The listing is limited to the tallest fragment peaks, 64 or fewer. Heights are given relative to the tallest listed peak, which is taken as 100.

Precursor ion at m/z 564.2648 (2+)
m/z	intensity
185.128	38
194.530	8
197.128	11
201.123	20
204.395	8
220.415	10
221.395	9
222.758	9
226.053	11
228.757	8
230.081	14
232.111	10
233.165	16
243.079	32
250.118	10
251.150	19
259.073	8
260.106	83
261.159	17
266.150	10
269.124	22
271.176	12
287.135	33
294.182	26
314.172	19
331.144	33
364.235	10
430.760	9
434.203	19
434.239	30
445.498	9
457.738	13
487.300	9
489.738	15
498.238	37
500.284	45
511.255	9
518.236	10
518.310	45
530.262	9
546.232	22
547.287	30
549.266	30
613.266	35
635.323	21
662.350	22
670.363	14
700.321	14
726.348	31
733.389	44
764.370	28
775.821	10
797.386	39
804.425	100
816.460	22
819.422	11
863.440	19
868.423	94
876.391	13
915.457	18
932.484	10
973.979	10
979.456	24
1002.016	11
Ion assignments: 294.182 -> y2, 498.238 -> y4, 613.266 -> y5, 726.348 -> y6, 797.386 -> y7, 868.423 -> y8, 260.106 -> b2, 331.144 -> b3, 434.239 -> y4-64, 549.266 -> y5-64, 662.350 -> y6-64, 733.389 -> y7-64, 804.425 -> y8-64, 932.484 -> y9-64, 979.456 -> y9-17, 489.738 -> y9-18^2, 243.079 -> b2-17, 232.111 -> a2
Ranked matches: {"MQAALDGM[Oxidation]FK": "confident"}
PTMs: oxidation on M8; Elemental formula: C48H78N12O15S2; Mass error: -0.0 ppm; From protein: Proline--tRNA ligase (proS, Q8KCD1); Residues: 48-57; Observed mass: 1126.515 Da; Stretches of unproven order: M1-Q2, G7-M8, F9-K10

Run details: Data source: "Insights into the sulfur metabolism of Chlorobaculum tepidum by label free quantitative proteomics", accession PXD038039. The origin of the sample is Chlorobaculum tepidum TLS. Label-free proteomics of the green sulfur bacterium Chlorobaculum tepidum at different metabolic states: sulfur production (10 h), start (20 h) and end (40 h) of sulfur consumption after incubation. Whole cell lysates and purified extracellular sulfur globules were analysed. Conditions of this sample: material: whole cell lysate; time: 20 hours post incubation. The peptides result from digestion with trypsin. Fragment ions were generated by HCD.